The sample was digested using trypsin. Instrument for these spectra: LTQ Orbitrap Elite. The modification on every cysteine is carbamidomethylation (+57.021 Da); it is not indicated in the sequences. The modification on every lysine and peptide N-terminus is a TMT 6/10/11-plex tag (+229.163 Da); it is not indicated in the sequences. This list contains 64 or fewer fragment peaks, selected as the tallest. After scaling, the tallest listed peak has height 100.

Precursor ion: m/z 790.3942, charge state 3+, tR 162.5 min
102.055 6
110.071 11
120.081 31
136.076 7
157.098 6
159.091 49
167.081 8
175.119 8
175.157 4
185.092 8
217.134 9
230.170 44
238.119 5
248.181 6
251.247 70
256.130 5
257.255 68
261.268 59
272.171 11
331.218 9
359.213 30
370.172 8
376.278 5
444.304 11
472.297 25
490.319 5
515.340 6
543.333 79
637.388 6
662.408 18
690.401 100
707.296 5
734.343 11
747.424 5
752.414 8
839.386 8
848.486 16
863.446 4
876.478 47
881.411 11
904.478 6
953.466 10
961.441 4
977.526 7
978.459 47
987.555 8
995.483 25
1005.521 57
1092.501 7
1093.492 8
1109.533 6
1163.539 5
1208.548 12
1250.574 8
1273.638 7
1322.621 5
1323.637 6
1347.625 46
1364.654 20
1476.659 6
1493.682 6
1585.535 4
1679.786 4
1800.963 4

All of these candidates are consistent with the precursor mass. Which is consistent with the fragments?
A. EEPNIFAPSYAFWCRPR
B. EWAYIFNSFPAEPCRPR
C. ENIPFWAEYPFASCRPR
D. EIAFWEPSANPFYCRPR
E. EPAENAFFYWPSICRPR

Selected: D, EIAFWEPSANPFYCRPR. Count of matched b and y ions: 3 for A, 3 for B, 3 for C, 13 for D and 3 for E.

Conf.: 99%
Explained peaks: y1 +R (175.119) | y2 +P (272.171) | y7 (995.483) | y8 +N (1109.533) | y11 +PSA (1364.654) | y12 +E (1493.682) | y13 +W (1679.786) | b1 +E (359.213) | b2 +I (472.297) | b3 +A (543.333) | b4 +F (690.401) | b5 +W (876.478) | b6 +E (1005.521) | y5-NH3 (734.343) | y6-NH3 (881.411) | y7-NH3 (978.459) | y8-NH3 (1092.501) | y9-NH3 (1163.539) | y10-NH3 (1250.574) | y11-NH3 (1347.625) | y12-NH3 (1476.659) | a1 (331.218) | a2 (444.304) | a3 (515.340) | a4 (662.408) | a5 (848.486) | a6 (977.526) | internal-PS-CO (157.098) | internal-PS-H2O (167.081) | internal-PS (185.092) | internal-PSA-H2O (238.119) | internal-PSA (256.130) | internal-PSAN (370.172) | immonium E (102.055) | immonium F (120.081) | immonium Y (136.076) | immonium W (159.091) | cleaved tag (230.170)